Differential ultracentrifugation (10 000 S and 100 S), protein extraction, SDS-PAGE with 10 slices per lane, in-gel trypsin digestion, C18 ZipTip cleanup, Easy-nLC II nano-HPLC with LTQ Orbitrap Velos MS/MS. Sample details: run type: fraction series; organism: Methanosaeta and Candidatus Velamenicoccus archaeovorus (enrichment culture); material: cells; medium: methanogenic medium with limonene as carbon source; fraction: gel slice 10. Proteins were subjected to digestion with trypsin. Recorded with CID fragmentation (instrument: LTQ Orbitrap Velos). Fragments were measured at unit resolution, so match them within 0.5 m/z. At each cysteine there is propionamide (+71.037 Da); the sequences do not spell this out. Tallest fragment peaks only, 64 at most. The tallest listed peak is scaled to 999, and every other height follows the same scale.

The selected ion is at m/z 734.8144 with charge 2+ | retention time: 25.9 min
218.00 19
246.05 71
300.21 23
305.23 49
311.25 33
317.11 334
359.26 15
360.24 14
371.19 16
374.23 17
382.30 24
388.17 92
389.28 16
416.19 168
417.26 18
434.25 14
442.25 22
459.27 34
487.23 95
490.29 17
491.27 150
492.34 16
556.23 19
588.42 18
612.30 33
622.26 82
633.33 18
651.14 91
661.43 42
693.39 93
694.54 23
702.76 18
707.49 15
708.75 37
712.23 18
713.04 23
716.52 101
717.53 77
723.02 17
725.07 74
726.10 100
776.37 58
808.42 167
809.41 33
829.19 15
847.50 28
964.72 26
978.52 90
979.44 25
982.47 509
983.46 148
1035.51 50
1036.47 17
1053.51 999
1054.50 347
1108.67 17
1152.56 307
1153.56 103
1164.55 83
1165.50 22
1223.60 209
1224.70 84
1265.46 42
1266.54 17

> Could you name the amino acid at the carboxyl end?
K (lysine).

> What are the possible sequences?
CAAVACDAMGETGK
Assignment confidence: almost certain, 99%

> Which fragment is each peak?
{"1053.51": "y(10)", "982.47": "y(9)", "1054.50": "y(10) iso1", "317.11": "b(3)", "1152.56": "y(11)", "1223.60": "y(12)", "416.19": "b(4)", "808.42": "y(8)", "491.27": "y(5)", "983.46": "y(9) iso1", "1153.56": "y(11) iso1", "726.10": "precursor-H2O^2", "487.23": "b(5)", "693.39": "y(7)", "388.17": "a(4)", "978.52": "b(9)", "1224.70": "y(12) iso1", "1164.55": "b(11)", "622.26": "y(6)", "246.05": "b(2)", "776.37": "b(7)", "305.23": "y(3)", "661.43": "b(6)", "1265.46": "b(12)", "459.27": "a(5)", "612.30": "y(12)^2", "809.41": "y(8) iso1", "847.50": "b(8)", "979.44": "b(9) iso1", "694.54": "y(7) iso1", "300.21": "b(3)-NH3", "1165.50": "b(11) iso1", "1266.54": "b(12) iso1", "492.34": "y(5) iso1", "434.25": "y(4)"}

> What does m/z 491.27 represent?
At m/z 491.27: y(5), corresponding to the last 5 residues (GETGK), charge 1+.

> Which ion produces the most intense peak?
The signal at m/z 1053.51 is annotated y(10): the last 10 residues (ACDAMGETGK), charge 1+.

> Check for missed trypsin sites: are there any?
Zero.

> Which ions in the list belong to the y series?
y3, y4, y5, y6, y7, y8, y9, y10, y11 and y12.